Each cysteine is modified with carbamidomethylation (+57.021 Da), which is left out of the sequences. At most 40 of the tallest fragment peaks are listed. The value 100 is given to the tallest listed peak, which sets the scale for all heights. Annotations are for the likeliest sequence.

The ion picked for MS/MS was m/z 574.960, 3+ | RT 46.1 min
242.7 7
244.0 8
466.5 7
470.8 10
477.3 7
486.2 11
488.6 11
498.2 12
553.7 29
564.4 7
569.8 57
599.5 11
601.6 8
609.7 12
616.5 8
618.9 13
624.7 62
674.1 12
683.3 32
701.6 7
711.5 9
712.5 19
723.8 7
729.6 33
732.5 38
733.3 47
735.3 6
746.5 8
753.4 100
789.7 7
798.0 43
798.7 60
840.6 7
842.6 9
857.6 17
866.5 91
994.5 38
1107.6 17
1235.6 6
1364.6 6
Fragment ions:
| m/z | ion |
|---|---|
| 466.5 | y3+ +MCR |
| 753.4 | y6+ +EAS |
| 866.5 | y7+ +I |
| 994.5 | y8+ +K |
| 498.2 | y8++ |
| 1107.6 | y9+ +L |
| 1235.6 | y10+ +Q |
| 1364.6 | y11+ +E |
| 683.3 | y11++ |
| 732.5 | y12++ +V |
| 798.0 | y13++ +M |
| 616.5 | b5+ |
| 729.6 | b6+ +L |
| 857.6 | b7+ +K |
| 486.2 | b8++ +I |
| 735.3 | y6-H2O+ |
| 609.7 | y10-H2O++ |
| 674.1 | y11-H2O++ |
| 599.5 | b5-NH3+ |
| 711.5 | b6-H2O+ |
| 712.5 | b6-NH3+ |
| 840.6 | b7-NH3+ |
| 701.6 | a6+ |
Assignment: KMVEQLKIEASMCR
Assignment confidence: firm
PTMs: only the fixed ones
Elemental formula: C71H127N21O22S3
Monoisotopic mass: 1721.8627 Da
Matched intensity: 60%
Cleavages seen: 9 of 13
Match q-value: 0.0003
From protein: Guanine nucleotide-binding protein subunit gamma (GNG3, A0A6J0TZN0)
Observed mass: 1721.858 Da
Order not shown by the fragments: E9-S11, M12-R14

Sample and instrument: Sample from Pogona vitticeps. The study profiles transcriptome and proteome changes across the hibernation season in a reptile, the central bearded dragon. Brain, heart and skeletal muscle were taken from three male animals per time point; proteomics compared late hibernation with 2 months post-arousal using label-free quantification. The digesting enzyme was trypsin. Data acquired on Orbitrap Fusion Lumos. Low-resolution MS/MS; allow 0.5 m/z on fragment masses.